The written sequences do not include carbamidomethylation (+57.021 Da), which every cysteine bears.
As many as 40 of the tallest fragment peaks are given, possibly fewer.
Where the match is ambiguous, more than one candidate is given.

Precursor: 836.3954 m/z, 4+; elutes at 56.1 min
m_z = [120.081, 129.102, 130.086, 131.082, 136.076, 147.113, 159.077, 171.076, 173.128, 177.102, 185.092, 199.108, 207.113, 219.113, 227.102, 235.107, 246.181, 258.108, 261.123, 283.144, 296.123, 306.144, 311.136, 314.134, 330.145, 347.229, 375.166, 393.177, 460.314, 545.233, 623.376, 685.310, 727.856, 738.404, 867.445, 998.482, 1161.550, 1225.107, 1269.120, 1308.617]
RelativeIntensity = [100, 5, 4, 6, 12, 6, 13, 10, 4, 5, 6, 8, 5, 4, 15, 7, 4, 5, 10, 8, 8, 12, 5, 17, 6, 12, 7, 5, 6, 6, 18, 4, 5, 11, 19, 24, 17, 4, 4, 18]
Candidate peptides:
1. TGFSTSPESPYTHWKQTVFYMEDYLTVK, probability 0.99
Precursor error: -2.0 ppm
Bond coverage: 14 of 27
From protein: Protein arginine N-methyltransferase 1 (PRMT1, Q99873)
Position in protein: 299-326
Taxon: Homo sapiens
Precursor neutral mass: 3341.552 Da
Residues whose order the peaks leave open: T1-G2, T5-S9, P10-V18
Annotated peaks: imm(F) at 120.081, y8 at 998.482, y7 at 867.445, y10 at 1308.617, y5 at 623.376, internal SPE at 314.134, y9 at 1161.550, internal PE at 227.102, b2 at 159.077, imm(Y) at 136.076, y3 at 347.229, b3 at 306.144, y6 at 738.404, internal PY at 261.123, internal PE-CO at 199.108, internal SPE-H2O at 296.123, internal FY-CO at 283.144, b4-H2O at 375.166, internal FS at 235.107, internal SP at 185.092, y1 at 147.113, a2 at 131.082, y4 at 460.314, b4 at 393.177, y1-H2O at 129.102, internal FY at 311.136, internal FS-CO at 207.113, y2 at 246.181, internal PYTHW at 685.310, y19++ at 1225.107, y1-NH3 at 130.086

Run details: The specimen is from Homo sapiens. Digest: trypsin. Fragmentation: HCD.